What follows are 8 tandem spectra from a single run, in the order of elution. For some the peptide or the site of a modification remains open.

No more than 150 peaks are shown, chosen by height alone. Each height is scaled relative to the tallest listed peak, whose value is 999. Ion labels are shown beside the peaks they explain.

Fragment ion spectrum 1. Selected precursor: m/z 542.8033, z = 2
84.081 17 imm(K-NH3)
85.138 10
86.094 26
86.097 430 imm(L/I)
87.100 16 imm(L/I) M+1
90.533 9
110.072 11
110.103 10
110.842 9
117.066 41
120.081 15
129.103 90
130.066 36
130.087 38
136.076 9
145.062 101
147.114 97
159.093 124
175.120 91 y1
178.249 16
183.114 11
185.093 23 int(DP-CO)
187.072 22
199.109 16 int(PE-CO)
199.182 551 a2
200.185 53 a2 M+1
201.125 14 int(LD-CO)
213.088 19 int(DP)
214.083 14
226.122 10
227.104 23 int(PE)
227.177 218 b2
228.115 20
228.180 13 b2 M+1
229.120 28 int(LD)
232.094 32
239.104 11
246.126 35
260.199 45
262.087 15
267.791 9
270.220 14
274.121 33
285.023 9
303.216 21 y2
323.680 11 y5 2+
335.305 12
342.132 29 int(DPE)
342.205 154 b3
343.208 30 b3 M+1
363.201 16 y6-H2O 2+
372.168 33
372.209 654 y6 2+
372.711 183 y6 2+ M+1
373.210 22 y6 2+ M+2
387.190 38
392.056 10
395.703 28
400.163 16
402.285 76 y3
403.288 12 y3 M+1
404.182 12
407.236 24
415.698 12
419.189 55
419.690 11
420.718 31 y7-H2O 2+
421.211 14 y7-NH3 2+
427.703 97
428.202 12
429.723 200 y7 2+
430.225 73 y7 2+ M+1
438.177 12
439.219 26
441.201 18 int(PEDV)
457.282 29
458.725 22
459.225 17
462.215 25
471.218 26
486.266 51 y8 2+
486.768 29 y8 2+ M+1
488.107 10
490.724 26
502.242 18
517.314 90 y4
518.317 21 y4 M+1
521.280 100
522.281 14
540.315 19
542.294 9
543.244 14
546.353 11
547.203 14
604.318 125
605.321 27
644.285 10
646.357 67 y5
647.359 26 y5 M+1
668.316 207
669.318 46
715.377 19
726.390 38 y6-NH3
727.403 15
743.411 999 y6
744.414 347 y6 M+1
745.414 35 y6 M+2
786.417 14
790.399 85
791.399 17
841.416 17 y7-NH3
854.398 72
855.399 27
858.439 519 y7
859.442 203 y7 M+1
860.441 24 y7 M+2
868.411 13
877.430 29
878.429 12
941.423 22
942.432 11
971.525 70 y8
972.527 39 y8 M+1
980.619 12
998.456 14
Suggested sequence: LLDPEDVKR
P(correct): 0.99
Likely co-fragmented peptide: SGSWM(+15.99)NM(+15.99)IK (2+, m/z 543.24): b2 145.06, y1 147.11, b3 232.09, y2 260.20, y3 407.24, y4 521.28, y5 668.32, y6 854.40, y7 941.42, y8 998.46

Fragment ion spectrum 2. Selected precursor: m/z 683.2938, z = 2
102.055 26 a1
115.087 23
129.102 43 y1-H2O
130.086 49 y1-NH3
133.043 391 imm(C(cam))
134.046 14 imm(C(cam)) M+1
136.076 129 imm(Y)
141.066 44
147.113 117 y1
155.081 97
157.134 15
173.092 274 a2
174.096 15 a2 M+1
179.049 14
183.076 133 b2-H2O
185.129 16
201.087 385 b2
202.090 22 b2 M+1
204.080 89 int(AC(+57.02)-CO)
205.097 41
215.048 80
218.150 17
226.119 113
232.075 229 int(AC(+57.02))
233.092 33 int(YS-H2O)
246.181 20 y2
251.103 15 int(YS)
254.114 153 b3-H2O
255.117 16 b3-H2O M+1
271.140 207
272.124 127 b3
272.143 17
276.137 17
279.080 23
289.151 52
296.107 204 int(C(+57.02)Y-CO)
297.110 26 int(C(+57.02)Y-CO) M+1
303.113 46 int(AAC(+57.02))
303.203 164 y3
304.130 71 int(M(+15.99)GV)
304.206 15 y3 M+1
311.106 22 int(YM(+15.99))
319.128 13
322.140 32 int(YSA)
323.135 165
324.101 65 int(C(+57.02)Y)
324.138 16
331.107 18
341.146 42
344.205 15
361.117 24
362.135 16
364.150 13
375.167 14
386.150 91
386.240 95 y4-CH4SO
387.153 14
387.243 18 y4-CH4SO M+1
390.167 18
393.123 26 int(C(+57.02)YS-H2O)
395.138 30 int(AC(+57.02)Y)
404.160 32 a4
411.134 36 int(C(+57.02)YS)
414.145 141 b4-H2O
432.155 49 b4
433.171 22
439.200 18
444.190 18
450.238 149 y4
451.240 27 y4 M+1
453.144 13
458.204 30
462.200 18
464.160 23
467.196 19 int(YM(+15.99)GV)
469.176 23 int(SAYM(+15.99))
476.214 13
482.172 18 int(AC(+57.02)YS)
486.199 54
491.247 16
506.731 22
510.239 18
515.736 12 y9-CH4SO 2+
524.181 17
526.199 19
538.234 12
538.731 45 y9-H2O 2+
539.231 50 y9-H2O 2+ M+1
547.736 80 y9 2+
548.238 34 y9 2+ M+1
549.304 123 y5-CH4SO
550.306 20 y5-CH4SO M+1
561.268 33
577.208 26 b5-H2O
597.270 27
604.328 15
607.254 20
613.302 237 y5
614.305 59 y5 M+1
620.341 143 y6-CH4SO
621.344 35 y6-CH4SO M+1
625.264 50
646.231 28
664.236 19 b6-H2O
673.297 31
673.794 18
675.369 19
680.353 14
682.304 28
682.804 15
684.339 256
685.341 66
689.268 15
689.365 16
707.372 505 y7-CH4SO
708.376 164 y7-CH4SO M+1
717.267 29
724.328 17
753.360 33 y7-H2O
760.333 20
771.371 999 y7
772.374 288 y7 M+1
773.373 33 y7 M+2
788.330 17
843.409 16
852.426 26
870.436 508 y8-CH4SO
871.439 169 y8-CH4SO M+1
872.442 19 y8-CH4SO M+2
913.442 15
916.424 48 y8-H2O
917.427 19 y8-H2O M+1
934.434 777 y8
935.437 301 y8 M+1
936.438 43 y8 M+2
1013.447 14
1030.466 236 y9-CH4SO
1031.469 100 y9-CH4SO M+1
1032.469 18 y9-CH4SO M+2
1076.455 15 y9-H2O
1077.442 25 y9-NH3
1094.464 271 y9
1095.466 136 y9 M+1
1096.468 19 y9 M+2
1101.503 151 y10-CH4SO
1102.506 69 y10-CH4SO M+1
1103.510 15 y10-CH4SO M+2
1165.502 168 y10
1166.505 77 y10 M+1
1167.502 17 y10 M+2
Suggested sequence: EAAC(+57.02)YSAYM(+15.99)GVK
P(correct): 0.99

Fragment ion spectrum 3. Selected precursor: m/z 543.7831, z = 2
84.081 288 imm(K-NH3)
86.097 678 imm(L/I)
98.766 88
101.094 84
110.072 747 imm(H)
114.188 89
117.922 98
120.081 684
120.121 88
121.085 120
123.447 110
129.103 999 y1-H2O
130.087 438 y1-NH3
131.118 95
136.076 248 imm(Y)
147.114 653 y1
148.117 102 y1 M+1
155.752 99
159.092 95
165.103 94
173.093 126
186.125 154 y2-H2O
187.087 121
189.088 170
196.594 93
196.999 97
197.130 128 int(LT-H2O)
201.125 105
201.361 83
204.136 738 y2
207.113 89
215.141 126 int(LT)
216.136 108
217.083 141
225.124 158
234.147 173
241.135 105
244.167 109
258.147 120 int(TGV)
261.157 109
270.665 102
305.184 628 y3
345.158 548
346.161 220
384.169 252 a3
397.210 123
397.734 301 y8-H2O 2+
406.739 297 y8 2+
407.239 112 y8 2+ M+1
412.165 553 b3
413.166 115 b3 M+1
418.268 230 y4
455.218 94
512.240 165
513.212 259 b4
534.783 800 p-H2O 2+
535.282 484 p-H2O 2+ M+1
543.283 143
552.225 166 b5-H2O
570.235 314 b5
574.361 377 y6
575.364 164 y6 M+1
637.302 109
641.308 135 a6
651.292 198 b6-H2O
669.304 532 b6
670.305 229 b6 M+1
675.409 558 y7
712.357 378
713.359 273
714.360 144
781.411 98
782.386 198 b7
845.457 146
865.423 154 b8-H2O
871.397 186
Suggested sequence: (-17.03)-QYHTGVLTGK
P(correct): 0.99

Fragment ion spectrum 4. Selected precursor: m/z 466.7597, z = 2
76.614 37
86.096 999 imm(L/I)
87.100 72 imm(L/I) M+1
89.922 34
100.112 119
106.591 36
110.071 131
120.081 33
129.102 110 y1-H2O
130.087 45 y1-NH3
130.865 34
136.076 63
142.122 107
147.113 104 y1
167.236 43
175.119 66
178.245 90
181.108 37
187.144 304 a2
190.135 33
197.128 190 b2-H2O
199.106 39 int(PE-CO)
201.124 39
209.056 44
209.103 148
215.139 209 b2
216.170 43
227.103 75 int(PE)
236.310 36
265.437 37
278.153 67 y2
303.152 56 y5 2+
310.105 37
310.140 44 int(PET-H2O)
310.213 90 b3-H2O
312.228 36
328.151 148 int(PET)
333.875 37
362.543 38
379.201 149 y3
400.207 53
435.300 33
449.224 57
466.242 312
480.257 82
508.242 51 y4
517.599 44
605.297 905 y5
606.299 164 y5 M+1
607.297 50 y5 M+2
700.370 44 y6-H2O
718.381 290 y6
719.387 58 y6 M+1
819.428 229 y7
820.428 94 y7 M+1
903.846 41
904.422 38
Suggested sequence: ITIPETMK
P(correct): 0.99

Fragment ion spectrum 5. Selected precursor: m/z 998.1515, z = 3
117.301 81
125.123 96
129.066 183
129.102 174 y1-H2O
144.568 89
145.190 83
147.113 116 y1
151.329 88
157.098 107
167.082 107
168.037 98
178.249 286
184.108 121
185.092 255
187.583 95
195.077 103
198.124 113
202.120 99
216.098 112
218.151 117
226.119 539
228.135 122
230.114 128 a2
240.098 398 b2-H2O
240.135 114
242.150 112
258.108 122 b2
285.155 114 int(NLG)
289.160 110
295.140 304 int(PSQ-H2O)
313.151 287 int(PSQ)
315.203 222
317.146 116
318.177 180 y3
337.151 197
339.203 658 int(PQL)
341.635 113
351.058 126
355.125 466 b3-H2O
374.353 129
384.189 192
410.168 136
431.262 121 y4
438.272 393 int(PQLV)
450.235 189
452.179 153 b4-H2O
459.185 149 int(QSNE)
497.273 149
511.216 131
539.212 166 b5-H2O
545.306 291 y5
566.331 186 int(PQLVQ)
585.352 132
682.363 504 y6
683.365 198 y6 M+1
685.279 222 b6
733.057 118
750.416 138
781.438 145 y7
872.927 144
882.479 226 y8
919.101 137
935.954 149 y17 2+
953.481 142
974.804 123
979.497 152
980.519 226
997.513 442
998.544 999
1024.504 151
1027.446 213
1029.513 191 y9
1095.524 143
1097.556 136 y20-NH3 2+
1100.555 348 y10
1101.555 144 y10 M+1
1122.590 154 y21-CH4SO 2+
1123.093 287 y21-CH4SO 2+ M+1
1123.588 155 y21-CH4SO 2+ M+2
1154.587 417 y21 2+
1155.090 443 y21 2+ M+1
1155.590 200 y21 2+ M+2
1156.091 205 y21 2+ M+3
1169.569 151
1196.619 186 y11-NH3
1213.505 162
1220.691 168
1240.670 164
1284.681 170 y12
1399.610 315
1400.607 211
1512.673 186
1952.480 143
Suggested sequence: EQDPSQPQLVQSNEQALAM(+15.99)TVHNLGNK
P(correct): 0.99

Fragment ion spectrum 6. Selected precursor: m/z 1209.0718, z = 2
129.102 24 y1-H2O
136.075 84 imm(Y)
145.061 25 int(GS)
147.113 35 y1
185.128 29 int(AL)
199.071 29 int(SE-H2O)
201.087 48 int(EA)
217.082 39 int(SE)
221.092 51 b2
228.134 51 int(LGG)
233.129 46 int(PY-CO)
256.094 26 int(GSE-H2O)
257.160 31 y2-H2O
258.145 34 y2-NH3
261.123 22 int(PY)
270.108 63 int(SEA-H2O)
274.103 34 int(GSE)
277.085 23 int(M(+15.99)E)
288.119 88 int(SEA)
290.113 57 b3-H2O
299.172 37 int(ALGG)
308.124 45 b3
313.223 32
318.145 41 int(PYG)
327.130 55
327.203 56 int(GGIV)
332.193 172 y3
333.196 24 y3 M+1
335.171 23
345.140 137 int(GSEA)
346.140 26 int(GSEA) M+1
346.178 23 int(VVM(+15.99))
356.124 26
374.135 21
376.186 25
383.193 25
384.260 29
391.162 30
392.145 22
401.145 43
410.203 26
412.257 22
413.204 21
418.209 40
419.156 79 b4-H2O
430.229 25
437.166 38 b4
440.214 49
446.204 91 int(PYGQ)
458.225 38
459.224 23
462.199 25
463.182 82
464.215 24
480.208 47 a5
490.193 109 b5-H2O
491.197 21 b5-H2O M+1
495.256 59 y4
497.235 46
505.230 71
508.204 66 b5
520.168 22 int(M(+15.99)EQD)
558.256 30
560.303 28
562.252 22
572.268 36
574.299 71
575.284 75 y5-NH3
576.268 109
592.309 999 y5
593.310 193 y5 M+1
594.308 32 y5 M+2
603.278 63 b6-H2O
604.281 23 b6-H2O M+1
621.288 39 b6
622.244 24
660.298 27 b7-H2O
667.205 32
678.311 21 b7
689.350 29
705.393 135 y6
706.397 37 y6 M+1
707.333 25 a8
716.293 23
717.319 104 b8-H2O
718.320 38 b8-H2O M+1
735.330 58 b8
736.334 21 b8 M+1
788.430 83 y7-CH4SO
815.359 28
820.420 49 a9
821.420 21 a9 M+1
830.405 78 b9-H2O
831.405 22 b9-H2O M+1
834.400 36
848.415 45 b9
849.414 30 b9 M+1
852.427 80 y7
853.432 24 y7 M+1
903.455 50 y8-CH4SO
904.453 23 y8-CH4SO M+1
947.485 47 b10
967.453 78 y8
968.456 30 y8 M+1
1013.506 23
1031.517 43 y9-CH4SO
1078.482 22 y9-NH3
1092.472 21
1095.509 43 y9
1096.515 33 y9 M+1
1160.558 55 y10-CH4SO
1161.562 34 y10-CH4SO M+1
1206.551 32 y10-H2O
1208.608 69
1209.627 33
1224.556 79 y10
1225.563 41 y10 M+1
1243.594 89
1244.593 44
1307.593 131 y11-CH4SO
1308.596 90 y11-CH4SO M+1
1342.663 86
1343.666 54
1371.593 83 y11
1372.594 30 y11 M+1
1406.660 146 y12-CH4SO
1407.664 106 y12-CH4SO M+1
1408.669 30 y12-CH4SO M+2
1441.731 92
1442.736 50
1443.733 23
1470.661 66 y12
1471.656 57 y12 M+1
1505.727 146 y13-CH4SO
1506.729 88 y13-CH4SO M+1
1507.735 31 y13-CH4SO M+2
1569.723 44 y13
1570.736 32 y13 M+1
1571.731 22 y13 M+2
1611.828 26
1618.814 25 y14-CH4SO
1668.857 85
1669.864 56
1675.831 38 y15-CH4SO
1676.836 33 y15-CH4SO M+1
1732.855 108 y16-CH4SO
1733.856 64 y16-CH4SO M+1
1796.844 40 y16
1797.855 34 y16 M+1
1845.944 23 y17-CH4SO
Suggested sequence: YGSEALGGIVVM(+15.99)EQDM(+15.99)LPYGQK
P(correct): 0.99

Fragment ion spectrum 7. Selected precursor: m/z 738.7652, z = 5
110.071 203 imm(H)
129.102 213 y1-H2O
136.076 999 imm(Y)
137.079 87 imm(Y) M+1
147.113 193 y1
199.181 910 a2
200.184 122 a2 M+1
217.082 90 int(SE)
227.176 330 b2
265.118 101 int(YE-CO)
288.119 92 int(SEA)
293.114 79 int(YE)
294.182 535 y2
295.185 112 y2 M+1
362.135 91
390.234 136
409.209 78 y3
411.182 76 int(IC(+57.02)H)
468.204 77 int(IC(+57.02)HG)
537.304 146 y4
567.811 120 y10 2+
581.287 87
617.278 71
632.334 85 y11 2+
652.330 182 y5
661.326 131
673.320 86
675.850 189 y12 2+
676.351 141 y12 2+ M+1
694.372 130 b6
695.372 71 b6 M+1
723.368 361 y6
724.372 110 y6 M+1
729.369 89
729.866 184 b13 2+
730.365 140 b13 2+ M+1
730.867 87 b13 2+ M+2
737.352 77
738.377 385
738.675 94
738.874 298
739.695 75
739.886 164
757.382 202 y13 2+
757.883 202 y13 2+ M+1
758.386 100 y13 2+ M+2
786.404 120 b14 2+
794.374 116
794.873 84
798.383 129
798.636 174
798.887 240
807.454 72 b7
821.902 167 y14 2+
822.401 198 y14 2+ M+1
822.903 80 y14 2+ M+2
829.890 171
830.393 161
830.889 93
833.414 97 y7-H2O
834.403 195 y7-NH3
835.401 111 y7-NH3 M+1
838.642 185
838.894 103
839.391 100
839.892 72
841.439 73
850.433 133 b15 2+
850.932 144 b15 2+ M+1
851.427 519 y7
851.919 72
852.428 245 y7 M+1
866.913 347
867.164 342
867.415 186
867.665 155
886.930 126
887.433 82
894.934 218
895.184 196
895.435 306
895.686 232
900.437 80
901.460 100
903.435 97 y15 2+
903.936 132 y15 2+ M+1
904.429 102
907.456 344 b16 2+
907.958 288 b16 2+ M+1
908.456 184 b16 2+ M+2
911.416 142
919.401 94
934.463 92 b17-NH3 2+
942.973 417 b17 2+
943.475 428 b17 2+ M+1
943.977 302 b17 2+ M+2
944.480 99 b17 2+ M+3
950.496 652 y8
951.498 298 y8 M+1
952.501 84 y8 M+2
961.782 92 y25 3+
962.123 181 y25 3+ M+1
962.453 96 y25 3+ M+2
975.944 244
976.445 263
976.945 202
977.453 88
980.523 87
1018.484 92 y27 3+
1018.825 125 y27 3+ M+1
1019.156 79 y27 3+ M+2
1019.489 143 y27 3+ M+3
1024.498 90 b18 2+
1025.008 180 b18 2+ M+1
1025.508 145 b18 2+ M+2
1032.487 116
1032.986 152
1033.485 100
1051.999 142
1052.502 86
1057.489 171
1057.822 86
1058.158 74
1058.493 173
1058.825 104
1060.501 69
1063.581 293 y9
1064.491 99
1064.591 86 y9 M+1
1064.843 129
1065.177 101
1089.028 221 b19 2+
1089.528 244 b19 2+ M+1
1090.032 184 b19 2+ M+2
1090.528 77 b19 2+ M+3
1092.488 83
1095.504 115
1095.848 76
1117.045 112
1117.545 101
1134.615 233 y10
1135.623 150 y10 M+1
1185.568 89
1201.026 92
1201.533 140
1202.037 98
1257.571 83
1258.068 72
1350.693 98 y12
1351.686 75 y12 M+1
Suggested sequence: LLIC(+57.02)HGIADDNVHIQNAYEYSEALVQADKDFK
P(correct): 0.99

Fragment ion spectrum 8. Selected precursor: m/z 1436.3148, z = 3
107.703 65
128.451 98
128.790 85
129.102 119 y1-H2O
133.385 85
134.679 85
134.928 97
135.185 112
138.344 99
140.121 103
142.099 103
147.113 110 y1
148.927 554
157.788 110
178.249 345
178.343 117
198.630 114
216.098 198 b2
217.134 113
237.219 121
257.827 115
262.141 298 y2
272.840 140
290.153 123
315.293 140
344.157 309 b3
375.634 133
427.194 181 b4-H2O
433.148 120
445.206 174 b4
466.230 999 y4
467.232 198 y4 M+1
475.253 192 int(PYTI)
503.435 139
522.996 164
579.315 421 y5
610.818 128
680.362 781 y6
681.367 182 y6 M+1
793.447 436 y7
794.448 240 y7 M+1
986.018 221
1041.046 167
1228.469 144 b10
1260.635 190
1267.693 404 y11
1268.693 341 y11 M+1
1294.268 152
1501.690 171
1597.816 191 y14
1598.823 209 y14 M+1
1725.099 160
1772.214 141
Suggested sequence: TNQTMM(+15.99)QDDFTNAQM(+15.99)TGFDQPFKDNTPYTIITIGFDK
P(correct): 0.60
Close rivals: TNQTM(+15.99)MQDDFTNAQM(+15.99)TGFDQPFKDNTPYTIITIGFDK 0.15; TNQTM(+15.99)MQDDFTNAQM(+15.99)TGFDQPFKDNTPYTIITLGFDK 0.15

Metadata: The origin of the sample is Prevotella intermedia ATCC 25611 = DSM 20706. Sample details: strain: ATCC 25611. Protease for the digest: trypsin. MS instrument: Orbitrap Fusion Lumos.